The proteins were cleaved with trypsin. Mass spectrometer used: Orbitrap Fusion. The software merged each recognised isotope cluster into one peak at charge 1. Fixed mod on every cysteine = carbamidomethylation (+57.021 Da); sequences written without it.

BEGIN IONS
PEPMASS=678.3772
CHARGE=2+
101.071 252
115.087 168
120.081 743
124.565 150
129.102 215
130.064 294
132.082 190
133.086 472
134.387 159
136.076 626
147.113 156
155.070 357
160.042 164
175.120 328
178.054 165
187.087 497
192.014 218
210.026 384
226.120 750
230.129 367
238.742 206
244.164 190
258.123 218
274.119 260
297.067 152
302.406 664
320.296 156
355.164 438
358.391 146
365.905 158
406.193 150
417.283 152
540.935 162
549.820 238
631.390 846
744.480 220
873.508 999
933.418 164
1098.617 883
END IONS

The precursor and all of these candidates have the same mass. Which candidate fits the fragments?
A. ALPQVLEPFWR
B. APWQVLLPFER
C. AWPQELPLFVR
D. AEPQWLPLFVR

Best fit: C

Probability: 0.99
Fragment assignments: y7+ = 873.508, y9+ = 1098.617, y5+ = 631.390, immonium F = 120.081, PQE internal = 355.164, a2+ = 230.129, y1+ = 175.120, immonium Q = 101.071, y9++ = 549.820, y6+ = 744.480, b2+ = 258.123